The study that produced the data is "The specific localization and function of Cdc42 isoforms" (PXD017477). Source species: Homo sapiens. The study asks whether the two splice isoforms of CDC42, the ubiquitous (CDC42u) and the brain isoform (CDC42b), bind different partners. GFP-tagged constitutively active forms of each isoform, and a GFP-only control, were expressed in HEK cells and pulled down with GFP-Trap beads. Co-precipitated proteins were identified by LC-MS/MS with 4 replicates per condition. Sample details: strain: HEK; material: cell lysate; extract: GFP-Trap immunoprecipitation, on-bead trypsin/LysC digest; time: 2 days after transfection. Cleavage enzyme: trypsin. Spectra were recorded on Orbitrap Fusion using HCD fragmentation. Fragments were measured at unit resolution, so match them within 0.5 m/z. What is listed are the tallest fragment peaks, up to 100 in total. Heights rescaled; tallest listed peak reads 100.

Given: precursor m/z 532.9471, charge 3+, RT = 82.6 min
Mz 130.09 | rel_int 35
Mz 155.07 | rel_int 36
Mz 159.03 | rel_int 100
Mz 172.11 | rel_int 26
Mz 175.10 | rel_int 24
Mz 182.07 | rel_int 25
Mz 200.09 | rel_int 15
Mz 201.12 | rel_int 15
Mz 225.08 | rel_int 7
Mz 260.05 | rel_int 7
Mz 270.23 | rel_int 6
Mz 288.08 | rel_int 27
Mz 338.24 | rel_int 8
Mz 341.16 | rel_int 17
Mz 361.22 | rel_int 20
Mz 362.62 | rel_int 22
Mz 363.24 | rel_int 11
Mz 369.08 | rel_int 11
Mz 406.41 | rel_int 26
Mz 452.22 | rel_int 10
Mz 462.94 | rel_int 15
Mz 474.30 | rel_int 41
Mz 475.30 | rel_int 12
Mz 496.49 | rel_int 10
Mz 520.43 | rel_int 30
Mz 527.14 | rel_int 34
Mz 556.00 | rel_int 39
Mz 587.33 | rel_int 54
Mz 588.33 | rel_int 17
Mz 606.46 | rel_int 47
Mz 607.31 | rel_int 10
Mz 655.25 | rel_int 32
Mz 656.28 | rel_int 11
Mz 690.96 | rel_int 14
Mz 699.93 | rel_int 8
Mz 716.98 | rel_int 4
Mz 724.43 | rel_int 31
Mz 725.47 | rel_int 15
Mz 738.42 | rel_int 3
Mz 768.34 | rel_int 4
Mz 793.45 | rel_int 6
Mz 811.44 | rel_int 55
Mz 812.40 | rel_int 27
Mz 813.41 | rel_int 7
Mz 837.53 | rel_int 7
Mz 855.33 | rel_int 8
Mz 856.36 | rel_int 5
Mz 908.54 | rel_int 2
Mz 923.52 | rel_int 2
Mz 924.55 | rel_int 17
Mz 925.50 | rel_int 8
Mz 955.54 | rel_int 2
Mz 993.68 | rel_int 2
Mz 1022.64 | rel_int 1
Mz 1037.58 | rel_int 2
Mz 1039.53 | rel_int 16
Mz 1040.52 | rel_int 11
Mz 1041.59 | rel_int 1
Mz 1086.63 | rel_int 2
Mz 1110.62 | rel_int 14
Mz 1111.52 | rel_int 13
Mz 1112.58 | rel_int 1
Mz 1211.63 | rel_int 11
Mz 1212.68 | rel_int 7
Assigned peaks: {"175.10": "y1 +R", "361.22": "y2 +W", "474.30": "y3 +L", "587.33": "y4 +L", "724.43": "y5 +H", "362.62": "y5++", "811.44": "y6 +S", "406.41": "y6++", "924.55": "y7 +I", "462.94": "y7++", "1039.53": "y8 +D", "520.43": "y8++", "1110.62": "y9 +A", "556.00": "y9++", "1211.63": "y10 +T", "606.46": "y10++", "200.09": "b2 +QA", "793.45": "y6-H2O", "182.07": "b2-H2O", "369.08": "b3-NH3", "655.25": "b6-H2O", "768.34": "b7-H2O", "172.11": "a2", "527.14": "precursor-H2O+++", "159.03": "immonium W", "475.30": "y3 M+1", "588.33": "y4 M+1", "656.28": "b6-H2O M+1", "725.47": "y5 M+1", "812.40": "y6 M+1", "925.50": "y7 M+1", "1040.52": "y8 M+1", "1212.68": "y10 M+1"}
Suggested sequence: QAWTADISHLLWR
Chance of being right: 99%
Mods: none
Elemental formula: C74H109N21O19
Backbone bonds with an ion: 11 of 12
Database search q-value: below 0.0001
Protein: Puratrophin-1 (PLEKHG4, Q58EX7)
Order taken from the database: Q1-A2